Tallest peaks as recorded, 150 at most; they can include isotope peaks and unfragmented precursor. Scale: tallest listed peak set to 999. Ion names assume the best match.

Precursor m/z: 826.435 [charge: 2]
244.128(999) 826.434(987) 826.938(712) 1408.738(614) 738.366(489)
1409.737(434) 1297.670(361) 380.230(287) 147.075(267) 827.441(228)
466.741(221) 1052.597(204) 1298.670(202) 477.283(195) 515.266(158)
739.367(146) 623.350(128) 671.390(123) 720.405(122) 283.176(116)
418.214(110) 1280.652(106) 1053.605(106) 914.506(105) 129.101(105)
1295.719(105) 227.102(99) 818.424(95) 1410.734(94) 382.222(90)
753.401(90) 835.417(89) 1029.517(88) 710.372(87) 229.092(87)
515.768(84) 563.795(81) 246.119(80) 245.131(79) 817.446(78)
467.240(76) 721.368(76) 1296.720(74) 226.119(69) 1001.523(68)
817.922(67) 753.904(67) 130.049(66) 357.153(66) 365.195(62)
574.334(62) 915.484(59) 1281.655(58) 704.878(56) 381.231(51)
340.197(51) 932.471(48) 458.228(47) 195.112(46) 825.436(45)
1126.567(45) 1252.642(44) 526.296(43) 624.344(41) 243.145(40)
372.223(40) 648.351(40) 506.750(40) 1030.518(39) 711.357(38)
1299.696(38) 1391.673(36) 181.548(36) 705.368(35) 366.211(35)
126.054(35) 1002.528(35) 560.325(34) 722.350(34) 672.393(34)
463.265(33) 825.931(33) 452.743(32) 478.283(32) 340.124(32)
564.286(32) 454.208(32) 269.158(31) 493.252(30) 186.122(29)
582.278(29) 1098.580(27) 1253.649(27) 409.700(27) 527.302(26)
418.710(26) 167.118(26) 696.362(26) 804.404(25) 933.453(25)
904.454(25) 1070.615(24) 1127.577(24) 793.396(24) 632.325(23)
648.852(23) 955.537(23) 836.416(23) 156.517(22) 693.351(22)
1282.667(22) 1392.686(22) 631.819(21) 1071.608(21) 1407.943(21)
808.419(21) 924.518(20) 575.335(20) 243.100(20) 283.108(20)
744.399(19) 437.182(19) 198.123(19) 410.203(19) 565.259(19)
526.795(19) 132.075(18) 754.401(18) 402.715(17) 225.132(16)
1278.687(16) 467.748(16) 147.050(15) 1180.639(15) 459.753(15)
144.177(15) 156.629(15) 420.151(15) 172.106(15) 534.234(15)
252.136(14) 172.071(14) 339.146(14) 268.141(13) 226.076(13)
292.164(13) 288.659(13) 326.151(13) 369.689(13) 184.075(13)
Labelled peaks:
147.075  y1 +Q
244.128  y2 +P
372.223  y3 +K
526.296  y5 +PG
623.350  y6 +P
720.405  y7 +P
817.446  y8 +P
914.506  y9 +P
1070.615  y10 +R
1295.719  y12 +PQ
229.092  b3 +GGN
357.153  b4 +Q
454.208  b5 +P
738.366  b7 +QR
835.417  b8 +P
418.214  b8(2+)
932.471  b9 +P
466.741  b9(2+)
1029.517  b10 +P
515.266  b10(2+)
1126.567  b11 +P
563.795  b11(2+)
1280.652  b13 +PG
1408.738  b14 +K
704.878  b14(2+)
753.401  b15(2+) +P
130.049  y1-NH3
226.119  y2-H2O
227.102  y2-NH3
1278.687  y12-NH3
339.146  b4-H2O
340.124  b4-NH3
437.182  b5-NH3
409.700  b8-NH3(2+)
458.228  b9-NH3(2+)
506.750  b10-NH3(2+)
631.819  b13-H2O(2+)
632.325  b13-NH3(2+)
696.362  b14-NH3(2+)
744.399  b15-H2O(2+)
710.372  a7
1001.523  a10
1098.580  a11
817.922  precursor-NH3(2+)
826.434  precursor(2+)
167.118  internal-PP-CO
172.071  internal-GN
186.122  internal-GK
195.112  internal-PP
252.136  internal-PPG
283.176  internal-PGK
292.164  internal-PPP
380.230  internal-PPGK
382.222  internal-PQR
477.283  internal-PPPGK
574.334  internal-PPPPGK
245.131  y2 13C
381.231  internal-PPGK 13C
410.203  b8-NH3(2+) 13C
467.240  b9(2+) 13C
478.283  internal-PPPGK 13C
515.768  b10(2+) 13C
527.302  y5 13C
575.335  internal-PPPPGK 13C
739.367  b7 13C
753.904  b15(2+) 13C
754.401  b15(2+) 13C2
818.424  precursor-NH3(2+) 13C
826.938  precursor(2+) 13C
827.441  precursor(2+) 13C2
836.416  b8 13C
1002.528  a10 13C
1030.518  b10 13C
1127.577  b11 13C
1281.655  b13 13C
1282.667  b13 13C2
1296.720  y12 13C
1409.737  b14 13C
1410.734  b14 13C2
Putative IDs:
  GGNQPQRPPPPPGKPQ, probability 99%
Modifications: none
Chemical formula: C72H114N24O21
Calculated mass: 1650.8590 Da
Bond coverage: 12 of 15
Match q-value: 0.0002
Organism: Homo sapiens
Observed mass: 1650.855 Da
Stretches of unproven order: G1-N3, P12-G13

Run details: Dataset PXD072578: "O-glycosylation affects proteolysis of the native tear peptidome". The origin of the sample is Homo sapiens. Sample details: material: tear fluid; extract: endogenous peptides (10 kDa filtrate). The peptides under study were measured in the absence of a protease digestion step. The mass spectrometer used was Orbitrap Eclipse, with HCD as the fragmentation method.